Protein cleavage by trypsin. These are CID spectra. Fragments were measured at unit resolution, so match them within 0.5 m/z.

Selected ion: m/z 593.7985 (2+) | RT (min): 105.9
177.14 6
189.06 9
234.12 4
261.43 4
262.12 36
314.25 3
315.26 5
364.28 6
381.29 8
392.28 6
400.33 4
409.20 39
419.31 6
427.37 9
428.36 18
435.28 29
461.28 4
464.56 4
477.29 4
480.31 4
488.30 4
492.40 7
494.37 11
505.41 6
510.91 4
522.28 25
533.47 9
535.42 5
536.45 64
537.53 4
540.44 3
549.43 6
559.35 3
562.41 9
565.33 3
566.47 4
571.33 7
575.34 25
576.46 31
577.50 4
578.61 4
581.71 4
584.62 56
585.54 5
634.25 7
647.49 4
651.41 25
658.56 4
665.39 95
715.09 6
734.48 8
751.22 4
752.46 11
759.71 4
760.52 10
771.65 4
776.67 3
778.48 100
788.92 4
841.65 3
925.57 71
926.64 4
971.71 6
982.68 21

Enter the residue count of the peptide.
It contains 9 residues.

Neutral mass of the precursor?
1185.582 Da, i.e. (m/z − 1.00728) × 2.

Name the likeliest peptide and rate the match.
(cam)-FGFIETPYR
Reliability: 0.85

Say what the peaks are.
m/z 778.48: y6
m/z 665.39: y5
m/z 925.57: y7
m/z 536.45: y4
m/z 584.62: p-H2O++
m/z 409.20: b3
m/z 262.12: b2
m/z 435.28: y3
m/z 651.41: b5
m/z 522.28: b4
m/z 982.68: y8
m/z 752.46: b6
m/z 494.37: a4
m/z 760.52: y6-H2O
m/z 381.29: a3
m/z 734.48: b6-H2O
m/z 177.14: a1
m/z 537.53: y4 13C
m/z 234.12: a2
m/z 926.64: y7 13C

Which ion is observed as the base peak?
At m/z 778.48: y6, corresponding to the last 6 residues (IETPYR), charge 1+.

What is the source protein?
DNA-directed RNA polymerase subunit beta (rpoB, P37870), residues 540 to 548.